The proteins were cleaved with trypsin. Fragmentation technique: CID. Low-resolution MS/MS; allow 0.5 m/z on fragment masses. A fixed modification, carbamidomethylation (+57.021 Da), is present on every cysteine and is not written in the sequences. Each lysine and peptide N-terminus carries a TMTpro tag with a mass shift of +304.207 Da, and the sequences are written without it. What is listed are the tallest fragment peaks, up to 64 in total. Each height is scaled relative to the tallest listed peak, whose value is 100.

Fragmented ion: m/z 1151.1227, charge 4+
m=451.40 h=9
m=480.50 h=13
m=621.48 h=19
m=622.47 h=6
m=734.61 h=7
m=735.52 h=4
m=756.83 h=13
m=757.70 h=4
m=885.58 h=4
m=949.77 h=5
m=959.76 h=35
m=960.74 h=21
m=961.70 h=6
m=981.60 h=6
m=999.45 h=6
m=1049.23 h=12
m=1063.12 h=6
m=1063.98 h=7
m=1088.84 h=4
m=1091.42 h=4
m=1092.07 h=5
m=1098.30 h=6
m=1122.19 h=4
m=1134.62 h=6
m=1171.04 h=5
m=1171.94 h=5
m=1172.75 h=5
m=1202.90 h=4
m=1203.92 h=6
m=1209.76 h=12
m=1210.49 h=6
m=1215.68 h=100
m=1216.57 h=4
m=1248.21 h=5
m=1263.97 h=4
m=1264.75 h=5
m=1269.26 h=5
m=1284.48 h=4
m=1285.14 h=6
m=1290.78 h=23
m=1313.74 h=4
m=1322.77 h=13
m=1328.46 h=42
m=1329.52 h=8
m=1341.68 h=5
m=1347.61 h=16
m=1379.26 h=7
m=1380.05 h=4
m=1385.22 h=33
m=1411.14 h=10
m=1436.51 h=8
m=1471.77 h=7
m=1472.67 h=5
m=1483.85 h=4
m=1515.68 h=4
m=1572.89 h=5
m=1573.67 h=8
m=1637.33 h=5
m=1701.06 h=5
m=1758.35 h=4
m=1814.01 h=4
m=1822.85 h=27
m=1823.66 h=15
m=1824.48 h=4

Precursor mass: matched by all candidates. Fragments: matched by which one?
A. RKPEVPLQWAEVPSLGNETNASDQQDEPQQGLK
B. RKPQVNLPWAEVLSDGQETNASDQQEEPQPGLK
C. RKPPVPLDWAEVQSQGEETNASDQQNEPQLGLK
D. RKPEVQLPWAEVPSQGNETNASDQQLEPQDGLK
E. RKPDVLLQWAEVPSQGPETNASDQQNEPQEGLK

The answer is C.

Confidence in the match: 99%
Marked peaks:
y1+ 451.40
y6++ 480.50
y3+ 621.48
y3+ iso1 622.47
y4+ 734.61
y4+ iso1 735.52
b8++ 756.83
b11++ 949.77
y6+ 959.76
y6+ iso1 960.74
y7+ 1088.84
y8+ 1202.90
b17++ 1263.97
b18++ 1328.46